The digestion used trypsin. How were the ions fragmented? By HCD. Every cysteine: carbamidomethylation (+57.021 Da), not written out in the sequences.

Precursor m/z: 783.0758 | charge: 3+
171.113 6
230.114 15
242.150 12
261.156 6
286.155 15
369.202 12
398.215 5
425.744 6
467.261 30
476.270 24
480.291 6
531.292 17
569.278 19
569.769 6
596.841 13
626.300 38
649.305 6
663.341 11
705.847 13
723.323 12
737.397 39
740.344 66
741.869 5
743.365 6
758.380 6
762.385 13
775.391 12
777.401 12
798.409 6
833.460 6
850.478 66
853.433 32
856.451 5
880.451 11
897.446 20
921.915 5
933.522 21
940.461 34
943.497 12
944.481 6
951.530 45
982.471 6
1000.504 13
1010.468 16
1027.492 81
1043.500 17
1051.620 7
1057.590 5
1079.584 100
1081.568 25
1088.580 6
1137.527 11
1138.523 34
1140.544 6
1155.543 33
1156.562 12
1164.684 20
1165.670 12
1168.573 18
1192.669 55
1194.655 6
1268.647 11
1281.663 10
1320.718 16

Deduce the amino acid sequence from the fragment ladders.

The precursor is at m/z 783.0758, its charge is 3+, and its neutral mass is 2346.206 Da.

Here is the y series, read from the C-terminus and starting from water plus a proton (19.018):
y? 261.156: +242.138 = possibly E + L/I, or K + N (order not shown)
y? 398.215: +137.059 = H
y? 569.278: +171.063 = possibly G + N (order not shown)
y? 626.300: +57.022 = G
y? 740.344: +114.044 = N
y? 853.433: +113.089 = L/I
y? 940.461: +87.028 = S
y? 1027.492: +87.031 = S
y? 1155.543: +128.051 = Q
End of the y ladder to MH+: 1191.67 = a gap, left open

b series (read from the N-terminus; start 1.007, a proton):
b? 480.291: +479.284 = a gap, left open
b? 737.397: +257.106 = possibly A + W, or E + Q (order not shown)
b? 850.478: +113.081 = L/I
b? 951.530: +101.052 = T
b? 1079.584: +128.054 = Q
b? 1192.669: +113.085 = L/I
b? 1320.718: +128.049 = Q

Sequence with mass gaps: [479.284][257.106]LTQLQSSLNG[171.063]H[242.138]. L is written for L/I.

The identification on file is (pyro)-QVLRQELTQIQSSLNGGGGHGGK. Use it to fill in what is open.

479.284: (pyro)-QVLR, 479.286 by calculation
257.106: QE, 257.101 by calculation
171.063: GGG, 171.064 by calculation
242.138: GGK, 242.138 by calculation
Calculated mass 2346.204 Da; observed 2346.206 Da.

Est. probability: 0.99
Labelled peaks: 230.11 [TQ internal] | 242.15 [QI internal] | 261.16 [y3] | 369.20 [b6^2] | 398.22 [y4] | 425.74 [b7^2] | 467.26 [b8-18^2] | 476.27 [b8^2] | 480.29 [b4] | 531.29 [b9-18^2] | 569.28 [y7] | 569.77 [y13-17^2] | 596.84 [b10^2] | 626.30 [y8] | 723.32 [y9-17] | 737.40 [b6] | 740.34 [y9] | 777.40 [prec-17^3] | 833.46 [b7-17] | 850.48 [b7] | 853.43 [y10] | 933.52 [b8-18] | 940.46 [y11] | 951.53 [b8] | 1010.47 [y12-17] | 1027.49 [y12] | 1079.58 [b9] | 1137.53 [y13-18] | 1138.52 [y13-17] | 1155.54 [y13] | 1192.67 [b10] | 1268.65 [y14] | 1320.72 [b11]